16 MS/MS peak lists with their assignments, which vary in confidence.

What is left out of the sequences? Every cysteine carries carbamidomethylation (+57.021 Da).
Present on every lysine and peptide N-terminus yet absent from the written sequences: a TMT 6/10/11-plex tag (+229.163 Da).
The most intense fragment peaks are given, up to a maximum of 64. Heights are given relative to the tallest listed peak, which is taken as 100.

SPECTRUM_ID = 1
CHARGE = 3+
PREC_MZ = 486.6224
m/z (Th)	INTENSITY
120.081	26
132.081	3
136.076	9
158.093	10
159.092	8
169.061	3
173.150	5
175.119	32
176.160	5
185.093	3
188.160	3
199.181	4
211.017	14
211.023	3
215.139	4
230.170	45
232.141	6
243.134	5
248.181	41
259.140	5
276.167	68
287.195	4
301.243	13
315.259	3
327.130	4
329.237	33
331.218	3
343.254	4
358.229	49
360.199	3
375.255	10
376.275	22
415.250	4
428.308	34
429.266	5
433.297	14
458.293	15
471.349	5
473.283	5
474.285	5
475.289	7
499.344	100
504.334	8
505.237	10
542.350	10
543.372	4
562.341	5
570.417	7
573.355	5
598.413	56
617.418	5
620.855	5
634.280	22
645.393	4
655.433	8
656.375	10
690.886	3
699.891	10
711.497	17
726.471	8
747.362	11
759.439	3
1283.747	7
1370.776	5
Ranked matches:
- VVAVLLENDTR, near certain, 99%
Modifications: only the fixed ones
Elemental formula: C61[13C]4H113N16[15N]O20
Residues whose order the peaks leave open: N8-D9
Fragment annotation:
y1-NH3: 158.093
y1: 175.119
LE-CO internal: 215.139
intact tag: 230.170
LE internal: 243.134
y2-NH3: 259.140
y2: 276.167
a1: 301.243
b1: 329.237
b2: 428.308
a3: 471.349
b3: 499.344
y4: 505.237
a4: 570.417
b4: 598.413
y5: 634.280
b5: 711.497
y6: 747.362
b10: 1283.747

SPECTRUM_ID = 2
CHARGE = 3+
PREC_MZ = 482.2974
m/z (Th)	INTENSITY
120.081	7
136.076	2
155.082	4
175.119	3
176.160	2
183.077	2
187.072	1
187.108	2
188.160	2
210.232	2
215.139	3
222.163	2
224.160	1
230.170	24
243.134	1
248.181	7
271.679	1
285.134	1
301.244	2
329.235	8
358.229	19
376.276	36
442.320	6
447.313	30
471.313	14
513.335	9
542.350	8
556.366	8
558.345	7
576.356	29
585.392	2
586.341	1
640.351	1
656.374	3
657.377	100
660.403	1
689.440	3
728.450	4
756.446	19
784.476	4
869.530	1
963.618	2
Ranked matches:
- QIADVIEAK, near certain, 99%
Modifications: only the fixed ones
Elemental formula: C59[13C]8H115N13[15N]2O19
Residues whose order the peaks leave open: none
Fragment annotation:
AD internal: 187.072
IE-CO internal: 215.139
y2 2+: 224.160
intact tag: 230.170
IE internal: 243.134
b1: 358.229
y1: 376.276
y2: 447.313
b2: 471.313
b3: 542.350
y3-H2O: 558.345
y3: 576.356
b4-NH3: 640.351
b4: 657.377
y4: 689.440
a5: 728.450
b5: 756.446
b6: 869.530

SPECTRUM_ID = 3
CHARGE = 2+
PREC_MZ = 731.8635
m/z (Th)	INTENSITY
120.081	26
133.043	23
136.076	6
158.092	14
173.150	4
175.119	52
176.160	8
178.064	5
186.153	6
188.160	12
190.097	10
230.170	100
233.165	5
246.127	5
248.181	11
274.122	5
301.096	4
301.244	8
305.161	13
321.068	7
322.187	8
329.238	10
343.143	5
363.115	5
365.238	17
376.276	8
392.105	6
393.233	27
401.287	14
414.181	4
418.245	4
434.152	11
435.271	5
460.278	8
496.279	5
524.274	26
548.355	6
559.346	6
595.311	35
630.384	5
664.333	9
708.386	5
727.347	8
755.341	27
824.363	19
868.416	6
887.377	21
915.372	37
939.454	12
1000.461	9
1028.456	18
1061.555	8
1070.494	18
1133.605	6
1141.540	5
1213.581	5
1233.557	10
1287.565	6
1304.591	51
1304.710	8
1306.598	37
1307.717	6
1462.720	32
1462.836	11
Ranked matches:
- YMACCLLFR, near certain, 99%
Modifications: only the fixed ones
Elemental formula: C62[13C]4H104N15[15N]O15S3
Residues whose order the peaks leave open: none
Fragment annotation:
F immonium: 120.081
C(cam) immonium: 133.043
Y immonium: 136.076
y1-NH3: 158.092
y1: 175.119
intact tag: 230.170
CL-CO internal: 246.127
CL internal: 274.122
y2-NH3: 305.161
CC internal: 321.068
y2: 322.187
MAC internal: 363.115
a1: 365.238
ACC internal: 392.105
b1: 393.233
y3-NH3: 418.245
CCL internal: 434.152
y3: 435.271
a2: 496.279
b2: 524.274
y4: 548.355
b3: 595.311
y5: 708.386
a4: 727.347
b4: 755.341
y6: 868.416
a5: 887.377
b5: 915.372
y7: 939.454
a6: 1000.461
b6: 1028.456
y8: 1070.494
b7: 1141.540
p: 1462.720

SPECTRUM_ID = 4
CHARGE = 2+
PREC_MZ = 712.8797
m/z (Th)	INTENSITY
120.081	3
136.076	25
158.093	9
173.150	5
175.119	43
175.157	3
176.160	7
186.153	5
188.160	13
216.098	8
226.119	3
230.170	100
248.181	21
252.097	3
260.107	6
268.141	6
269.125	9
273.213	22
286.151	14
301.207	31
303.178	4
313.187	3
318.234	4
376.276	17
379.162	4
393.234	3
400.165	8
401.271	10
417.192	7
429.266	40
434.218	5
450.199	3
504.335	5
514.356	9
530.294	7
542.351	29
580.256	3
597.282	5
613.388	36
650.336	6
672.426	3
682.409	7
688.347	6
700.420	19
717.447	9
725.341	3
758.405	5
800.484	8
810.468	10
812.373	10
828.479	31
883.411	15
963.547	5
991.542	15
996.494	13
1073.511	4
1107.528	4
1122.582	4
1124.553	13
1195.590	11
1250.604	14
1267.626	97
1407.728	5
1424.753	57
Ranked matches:
- AQLASQYMQR, near certain, 99%
Modifications: only the fixed ones
Elemental formula: C58[13C]4H102N17[15N]O18S
Residues whose order the peaks leave open: none
Fragment annotation:
Y immonium: 136.076
y1-NH3: 158.093
y1: 175.119
SQ internal: 216.098
intact tag: 230.170
MQ internal: 260.107
a1: 273.213
y2-NH3: 286.151
b1: 301.207
y2: 303.178
QLA internal: 313.187
SQY internal: 379.162
a2: 401.271
y3-NH3: 417.192
b2: 429.266
y3: 434.218
ASQY internal: 450.199
a3: 514.356
b3: 542.351
y4-NH3: 580.256
y4: 597.282
b4: 613.388
a5: 672.426
b5-H2O: 682.409
b5: 700.420
y5: 725.341
a6: 800.484
b6-H2O: 810.468
y6: 812.373
b6: 828.479
y7: 883.411
a7: 963.547
b7: 991.542
y8: 996.494
y9-NH3: 1107.528
b8: 1122.582
y9: 1124.553
p: 1424.753

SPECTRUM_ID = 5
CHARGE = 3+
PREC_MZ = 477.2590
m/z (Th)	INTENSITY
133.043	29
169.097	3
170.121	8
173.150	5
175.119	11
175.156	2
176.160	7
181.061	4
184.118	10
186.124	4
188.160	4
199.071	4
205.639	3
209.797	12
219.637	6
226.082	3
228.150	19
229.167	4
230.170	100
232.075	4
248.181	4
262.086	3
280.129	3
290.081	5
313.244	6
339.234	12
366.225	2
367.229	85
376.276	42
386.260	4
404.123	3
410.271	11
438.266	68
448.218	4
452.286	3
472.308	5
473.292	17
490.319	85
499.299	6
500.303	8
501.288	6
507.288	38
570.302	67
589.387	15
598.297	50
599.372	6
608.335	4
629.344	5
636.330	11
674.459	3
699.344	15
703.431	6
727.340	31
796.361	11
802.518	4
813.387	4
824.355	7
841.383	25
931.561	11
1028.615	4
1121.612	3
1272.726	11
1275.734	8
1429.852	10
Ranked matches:
- HACENVNK, near certain, 99%
Modifications: only the fixed ones
Elemental formula: C54[13C]8H102N16[15N]2O18S
Residues whose order the peaks leave open: none
Fragment annotation:
C(cam) immonium: 133.043
b1 2+: 184.118
b2 2+: 219.637
intact tag: 230.170
AC internal: 232.075
CE-CO internal: 262.086
CE internal: 290.081
a1: 339.234
b1: 367.229
y1: 376.276
CEN internal: 404.123
a2: 410.271
b2: 438.266
y2-H2O: 472.308
y2-NH3: 473.292
y2: 490.319
a3: 570.302
y3: 589.387
b3: 598.297
a4: 699.344
y4: 703.431
b4: 727.340
a5: 813.387
b5-NH3: 824.355
b5: 841.383

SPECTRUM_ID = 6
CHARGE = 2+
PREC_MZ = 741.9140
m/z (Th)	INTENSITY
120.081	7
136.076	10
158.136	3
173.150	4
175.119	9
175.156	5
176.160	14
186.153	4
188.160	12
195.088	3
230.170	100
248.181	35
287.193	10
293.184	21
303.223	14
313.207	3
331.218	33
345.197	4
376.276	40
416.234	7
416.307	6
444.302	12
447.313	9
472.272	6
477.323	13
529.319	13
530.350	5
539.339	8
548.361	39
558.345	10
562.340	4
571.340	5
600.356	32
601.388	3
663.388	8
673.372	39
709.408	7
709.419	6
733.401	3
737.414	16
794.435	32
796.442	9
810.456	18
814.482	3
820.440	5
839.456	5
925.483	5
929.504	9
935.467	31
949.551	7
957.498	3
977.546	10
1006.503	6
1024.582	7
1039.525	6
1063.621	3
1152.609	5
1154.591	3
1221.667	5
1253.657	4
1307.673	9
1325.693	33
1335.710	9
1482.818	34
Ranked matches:
- TLNDFDATK, near certain, 99%
Modifications: only the fixed ones
Elemental formula: C60[13C]8H109N13[15N]2O21
Residues whose order the peaks leave open: none
Fragment annotation:
F immonium: 120.081
intact tag: 230.170
a1: 303.223
b1: 331.218
y1: 376.276
a2: 416.307
b2: 444.302
y2: 477.323
a3: 530.350
y3: 548.361
b3: 558.345
y4: 663.388
b4: 673.372
p-NH3 2+: 733.401
y5: 810.456
b5: 820.440
y6: 925.483
b6: 935.467
b7: 1006.503
y7: 1039.525
y8: 1152.609
p: 1482.818

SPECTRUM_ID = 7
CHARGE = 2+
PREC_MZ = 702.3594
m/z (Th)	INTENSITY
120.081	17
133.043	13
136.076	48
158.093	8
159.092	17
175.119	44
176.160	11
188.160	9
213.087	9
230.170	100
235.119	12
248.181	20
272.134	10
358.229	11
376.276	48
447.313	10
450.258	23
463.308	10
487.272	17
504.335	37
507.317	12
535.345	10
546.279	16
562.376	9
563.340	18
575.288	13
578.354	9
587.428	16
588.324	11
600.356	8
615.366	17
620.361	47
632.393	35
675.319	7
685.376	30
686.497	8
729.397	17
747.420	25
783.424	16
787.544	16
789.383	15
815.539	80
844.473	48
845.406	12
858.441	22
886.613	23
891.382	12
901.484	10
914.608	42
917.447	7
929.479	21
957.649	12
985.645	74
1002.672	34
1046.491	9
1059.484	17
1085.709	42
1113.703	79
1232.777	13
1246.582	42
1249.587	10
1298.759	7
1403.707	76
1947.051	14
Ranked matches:
- QELEEAWNR, very likely, 90%
Modifications: only the fixed ones
Elemental formula: C58[13C]4H95N16[15N]O20
Residues whose order the peaks leave open: W7-N8
Fragment annotation:
y1-NH3: 158.093
W immonium: 159.092
y1: 175.119
intact tag: 230.170
y2-NH3: 272.134
b1: 358.229
b2: 487.272
y4: 546.279
b3: 600.356
y5: 675.319
b4: 729.397
b5: 858.441
a6: 901.484
y7: 917.447
b6: 929.479
y8: 1046.491
p: 1403.707

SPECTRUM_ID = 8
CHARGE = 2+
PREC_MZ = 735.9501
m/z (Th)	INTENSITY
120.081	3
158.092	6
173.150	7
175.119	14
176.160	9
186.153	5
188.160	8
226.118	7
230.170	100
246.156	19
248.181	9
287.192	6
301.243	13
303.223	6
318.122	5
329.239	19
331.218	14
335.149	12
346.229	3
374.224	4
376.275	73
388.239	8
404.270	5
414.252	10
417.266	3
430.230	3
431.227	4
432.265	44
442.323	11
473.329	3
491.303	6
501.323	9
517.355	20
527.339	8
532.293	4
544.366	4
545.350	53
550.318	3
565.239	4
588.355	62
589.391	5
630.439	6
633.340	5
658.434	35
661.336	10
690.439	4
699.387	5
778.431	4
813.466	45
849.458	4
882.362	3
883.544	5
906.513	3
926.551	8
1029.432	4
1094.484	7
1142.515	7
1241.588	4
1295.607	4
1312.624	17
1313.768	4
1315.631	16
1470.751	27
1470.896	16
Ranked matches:
- TTIIPQPDK, near certain, 99%
Modifications: only the fixed ones
Elemental formula: C61[13C]8H117N13[15N]2O19
Residues whose order the peaks leave open: P5-Q6
Fragment annotation:
PQ internal: 226.118
intact tag: 230.170
a1: 303.223
b1: 331.218
y1: 376.275
a2: 404.270
b2-H2O: 414.252
b2: 432.265
y2: 491.303
a3: 517.355
b3-H2O: 527.339
b3: 545.350
y3: 588.355
a4: 630.439
b4: 658.434
y4-NH3: 699.387
y5: 813.466
b6: 883.544
y6: 926.551
p: 1470.896

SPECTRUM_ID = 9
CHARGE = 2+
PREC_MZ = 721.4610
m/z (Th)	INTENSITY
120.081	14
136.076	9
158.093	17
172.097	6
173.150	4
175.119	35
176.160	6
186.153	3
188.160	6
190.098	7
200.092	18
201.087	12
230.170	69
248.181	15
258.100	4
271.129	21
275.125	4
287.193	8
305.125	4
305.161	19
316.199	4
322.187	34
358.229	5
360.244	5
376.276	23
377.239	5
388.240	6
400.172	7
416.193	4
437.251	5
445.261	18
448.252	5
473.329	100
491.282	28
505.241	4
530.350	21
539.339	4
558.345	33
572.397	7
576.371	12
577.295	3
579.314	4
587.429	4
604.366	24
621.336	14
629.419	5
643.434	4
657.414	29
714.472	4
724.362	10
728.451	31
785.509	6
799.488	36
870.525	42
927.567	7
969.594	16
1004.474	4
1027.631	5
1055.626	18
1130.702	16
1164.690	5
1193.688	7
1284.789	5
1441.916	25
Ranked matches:
- GTGIVAAAVPK, near certain, 99%
Modifications: only the fixed ones
Elemental formula: C60[13C]8H118N14[15N]2O17
Residues whose order the peaks leave open: none
Fragment annotation:
intact tag: 230.170
b1: 287.193
a2: 360.244
y1: 376.276
b2: 388.240
b3: 445.261
y2: 473.329
a4: 530.350
b4: 558.345
y3: 572.397
a5: 629.419
y4: 643.434
b5: 657.414
y5: 714.472
b6: 728.451
y6: 785.509
b7: 799.488
b8: 870.525
b9: 969.594
p: 1441.916

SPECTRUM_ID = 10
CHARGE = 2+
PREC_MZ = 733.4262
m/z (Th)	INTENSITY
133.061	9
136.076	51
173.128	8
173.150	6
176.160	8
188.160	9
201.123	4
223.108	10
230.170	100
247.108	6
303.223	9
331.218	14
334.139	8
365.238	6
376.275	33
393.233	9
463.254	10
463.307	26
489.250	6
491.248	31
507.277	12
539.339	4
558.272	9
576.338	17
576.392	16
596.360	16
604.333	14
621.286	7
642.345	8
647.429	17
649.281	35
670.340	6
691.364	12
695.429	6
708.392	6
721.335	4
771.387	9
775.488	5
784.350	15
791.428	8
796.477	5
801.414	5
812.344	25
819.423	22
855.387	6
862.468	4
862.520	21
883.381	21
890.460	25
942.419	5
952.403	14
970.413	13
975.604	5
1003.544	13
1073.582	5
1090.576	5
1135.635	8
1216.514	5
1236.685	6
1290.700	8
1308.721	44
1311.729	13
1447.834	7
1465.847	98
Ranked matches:
- TCISQALSK, near certain, 99%
Modifications: only the fixed ones
Elemental formula: C57[13C]8H114N14[15N]2O19S
Residues whose order the peaks leave open: none
Fragment annotation:
intact tag: 230.170
a1: 303.223
b1: 331.218
y1: 376.275
a2: 463.254
y2: 463.307
b2: 491.248
a3: 576.338
y3: 576.392
b3: 604.333
y4: 647.429
b4: 691.364
y5: 775.488
a5: 791.428
b5-H2O: 801.414
b5: 819.423
a6: 862.468
y6: 862.520
b6: 890.460
y7: 975.604
b7: 1003.544
b8: 1090.576
y8: 1135.635
p: 1465.847

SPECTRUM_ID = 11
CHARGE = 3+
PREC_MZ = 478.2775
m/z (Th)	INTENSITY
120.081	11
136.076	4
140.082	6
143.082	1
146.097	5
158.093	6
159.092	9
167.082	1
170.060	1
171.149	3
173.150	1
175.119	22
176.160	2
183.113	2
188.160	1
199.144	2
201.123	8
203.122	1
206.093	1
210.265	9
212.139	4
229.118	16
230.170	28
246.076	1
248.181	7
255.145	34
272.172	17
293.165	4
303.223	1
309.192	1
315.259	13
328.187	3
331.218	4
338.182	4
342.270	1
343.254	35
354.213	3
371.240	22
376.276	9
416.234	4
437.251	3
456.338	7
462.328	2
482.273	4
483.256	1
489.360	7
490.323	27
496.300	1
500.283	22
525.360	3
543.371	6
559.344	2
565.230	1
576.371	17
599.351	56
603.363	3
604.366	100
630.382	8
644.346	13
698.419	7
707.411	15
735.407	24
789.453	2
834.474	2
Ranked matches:
- IFNMVVEVPR, near certain, 99%
Modifications: only the fixed ones
Elemental formula: C63[13C]4H110N15[15N]O16S
Residues whose order the peaks leave open: none
Fragment annotation:
F immonium: 120.081
y1-NH3: 158.093
VV-CO internal: 171.149
y1: 175.119
VV internal: 199.144
VE-CO internal: 201.123
VE internal: 229.118
intact tag: 230.170
y2-NH3: 255.145
y2: 272.172
a1: 315.259
VVE internal: 328.187
b1: 343.254
y3-NH3: 354.213
y3: 371.240
a2: 462.328
y4-H2O: 482.273
y4-NH3: 483.256
b2: 490.323
y4: 500.283
a3: 576.371
y5: 599.351
b3: 604.366
y6: 698.419
a4: 707.411
b4: 735.407
b5: 834.474

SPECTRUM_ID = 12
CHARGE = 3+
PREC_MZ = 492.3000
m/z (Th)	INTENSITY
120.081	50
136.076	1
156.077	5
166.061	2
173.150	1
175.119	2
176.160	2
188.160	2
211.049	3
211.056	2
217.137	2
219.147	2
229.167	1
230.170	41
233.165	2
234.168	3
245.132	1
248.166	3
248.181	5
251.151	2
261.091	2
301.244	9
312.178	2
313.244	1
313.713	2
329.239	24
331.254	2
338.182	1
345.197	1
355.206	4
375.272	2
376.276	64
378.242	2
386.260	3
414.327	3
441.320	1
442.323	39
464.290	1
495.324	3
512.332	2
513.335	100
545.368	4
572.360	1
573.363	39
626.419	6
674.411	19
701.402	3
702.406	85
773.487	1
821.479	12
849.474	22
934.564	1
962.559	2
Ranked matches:
- VLMEFIHK, near certain, 99%
Modifications: only the fixed ones
Elemental formula: C64[13C]8H117N13[15N]2O15S
Residues whose order the peaks leave open: none
Fragment annotation:
F immonium: 120.081
LM-CO internal: 217.137
intact tag: 230.170
LM internal: 245.132
IH internal: 251.151
ME internal: 261.091
a1: 301.244
y3 2+: 313.713
b1: 329.239
y6 3+: 345.197
y1: 376.276
a2: 414.327
b2: 442.323
y2-H2O: 495.324
y2: 513.335
a3: 545.368
b3: 573.363
y3: 626.419
a4: 674.411
b4: 702.406
y4: 773.487
a5: 821.479
b5: 849.474
a6: 934.564
b6: 962.559

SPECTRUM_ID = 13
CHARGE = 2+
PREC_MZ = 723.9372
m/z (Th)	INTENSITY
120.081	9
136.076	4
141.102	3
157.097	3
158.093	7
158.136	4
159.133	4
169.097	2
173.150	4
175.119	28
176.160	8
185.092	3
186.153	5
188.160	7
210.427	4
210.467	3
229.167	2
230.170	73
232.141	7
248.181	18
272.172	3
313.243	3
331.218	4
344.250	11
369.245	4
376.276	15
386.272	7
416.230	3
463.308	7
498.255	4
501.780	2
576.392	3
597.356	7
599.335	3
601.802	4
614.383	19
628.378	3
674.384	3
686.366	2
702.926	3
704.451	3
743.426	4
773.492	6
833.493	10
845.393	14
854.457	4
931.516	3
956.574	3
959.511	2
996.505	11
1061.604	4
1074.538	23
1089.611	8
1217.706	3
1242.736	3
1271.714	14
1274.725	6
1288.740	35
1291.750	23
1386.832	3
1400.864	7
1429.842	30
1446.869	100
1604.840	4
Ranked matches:
- RLDEQLSK, toss-up, 45%
- RLDEQISK, toss-up, 45%
These differ only by I and L, which have the same mass.
Fragment annotation for the leading candidate:
intact tag: 230.170
y1: 376.276
b1: 386.272
y2: 463.308
y3: 576.392
b3-NH3: 597.356
b3: 614.383
y4: 704.451
b4: 743.426
y5: 833.493
b5-NH3: 854.457
y7: 1061.604
p: 1446.869

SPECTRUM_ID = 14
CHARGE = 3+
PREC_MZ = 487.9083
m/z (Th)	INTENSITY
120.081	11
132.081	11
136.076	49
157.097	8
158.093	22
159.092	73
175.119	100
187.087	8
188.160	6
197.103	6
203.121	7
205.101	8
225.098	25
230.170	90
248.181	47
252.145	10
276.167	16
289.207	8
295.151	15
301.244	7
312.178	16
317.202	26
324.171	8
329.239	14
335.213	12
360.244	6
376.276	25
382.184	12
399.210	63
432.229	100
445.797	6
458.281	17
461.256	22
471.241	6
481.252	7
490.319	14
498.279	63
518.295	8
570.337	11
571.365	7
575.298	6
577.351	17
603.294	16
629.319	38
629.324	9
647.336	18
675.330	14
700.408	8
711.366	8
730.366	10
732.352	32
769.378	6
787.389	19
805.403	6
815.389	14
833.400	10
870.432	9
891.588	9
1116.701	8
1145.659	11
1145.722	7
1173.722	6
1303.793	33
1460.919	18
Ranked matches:
- SDGWGTMVSHR, near certain, 99%
Modifications: only the fixed ones
Elemental formula: C59[13C]4H97N18[15N]O19S
Residues whose order the peaks leave open: G3-W4
Fragment annotation:
y1-NH3: 158.093
W immonium: 159.092
y1: 175.119
SH-CO internal: 197.103
SH internal: 225.098
intact tag: 230.170
a1: 289.207
y2-NH3: 295.151
y2: 312.178
b1: 317.202
y3-NH3: 382.184
y3: 399.210
b2: 432.229
a3: 461.256
b3-H2O: 471.241
y4-NH3: 481.252
y4: 498.279
y5: 629.319
a4: 647.336
b4: 675.330
y6: 730.366
b5: 732.352
y7-H2O: 769.378
y7: 787.389
a6: 805.403
b6-H2O: 815.389
b6: 833.400

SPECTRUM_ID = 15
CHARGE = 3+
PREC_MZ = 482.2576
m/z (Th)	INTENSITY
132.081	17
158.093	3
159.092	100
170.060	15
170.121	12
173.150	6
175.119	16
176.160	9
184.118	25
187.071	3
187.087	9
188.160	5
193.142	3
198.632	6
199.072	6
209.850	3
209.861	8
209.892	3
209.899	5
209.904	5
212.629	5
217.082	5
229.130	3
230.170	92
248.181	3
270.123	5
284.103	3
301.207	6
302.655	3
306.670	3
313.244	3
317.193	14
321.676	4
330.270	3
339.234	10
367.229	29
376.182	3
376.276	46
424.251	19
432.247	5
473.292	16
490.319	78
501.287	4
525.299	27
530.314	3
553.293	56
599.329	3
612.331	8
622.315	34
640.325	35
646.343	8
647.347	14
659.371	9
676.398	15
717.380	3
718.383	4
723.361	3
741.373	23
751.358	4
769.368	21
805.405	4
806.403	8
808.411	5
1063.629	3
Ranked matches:
- HGESEWNK, near certain, 99%
Modifications: only the fixed ones
Elemental formula: C58[13C]8H99N15[15N]2O19
Residues whose order the peaks leave open: none
Fragment annotation:
W immonium: 159.092
b1 2+: 184.118
GE internal: 187.071
ES-H2O internal: 199.072
b2 2+: 212.629
ES internal: 217.082
intact tag: 230.170
a1: 339.234
b1: 367.229
b5-H2O 2+: 376.182
y1: 376.276
b2: 424.251
y2-NH3: 473.292
y2: 490.319
a3: 525.299
b3: 553.293
a4: 612.331
b4-H2O: 622.315
b4: 640.325
y3-NH3: 659.371
y3: 676.398
a5: 741.373
b5-H2O: 751.358
b5: 769.368

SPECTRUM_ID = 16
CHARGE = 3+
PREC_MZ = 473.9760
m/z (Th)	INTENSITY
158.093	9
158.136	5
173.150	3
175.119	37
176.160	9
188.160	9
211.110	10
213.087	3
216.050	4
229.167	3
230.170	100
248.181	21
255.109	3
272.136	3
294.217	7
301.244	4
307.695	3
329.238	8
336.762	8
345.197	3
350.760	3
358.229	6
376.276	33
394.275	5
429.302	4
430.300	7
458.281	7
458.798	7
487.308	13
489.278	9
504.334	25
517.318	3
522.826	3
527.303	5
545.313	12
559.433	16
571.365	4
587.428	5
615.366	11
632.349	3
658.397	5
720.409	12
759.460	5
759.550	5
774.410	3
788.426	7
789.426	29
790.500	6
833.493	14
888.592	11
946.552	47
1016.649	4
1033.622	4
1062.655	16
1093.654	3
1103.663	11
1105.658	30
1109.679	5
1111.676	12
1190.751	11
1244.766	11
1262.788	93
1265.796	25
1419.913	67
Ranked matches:
- KISEAGK, toss-up, 45%
- KLSEAGK, toss-up, 45%
These differ only by I and L, which have the same mass.
Fragment annotation for the leading candidate:
intact tag: 230.170
b1 2+: 294.217
b2 2+: 350.760
y1: 376.276
b3 2+: 394.275
b4 2+: 458.798
y3-NH3: 487.308
y3: 504.334
b6 2+: 522.826
a1: 559.433
b1: 587.428
y4-H2O: 615.366
y5: 720.409
a3: 759.550
y6: 833.493
p: 1419.913

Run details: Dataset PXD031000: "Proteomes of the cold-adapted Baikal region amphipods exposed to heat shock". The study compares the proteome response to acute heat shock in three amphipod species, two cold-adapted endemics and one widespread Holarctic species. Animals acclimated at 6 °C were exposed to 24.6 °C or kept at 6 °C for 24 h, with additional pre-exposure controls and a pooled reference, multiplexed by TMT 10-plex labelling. Sample conditions: organism: Eulimnogammarus cyaneus; material: whole body; mixed conditions: heat shock (24.6 °C, 24 h), control 6 °C before and after exposition, pooled reference. Proteins were proteolysed with trypsin. The spectra were recorded on Q Exactive. Note that fragments of known charge are reported as if singly charged.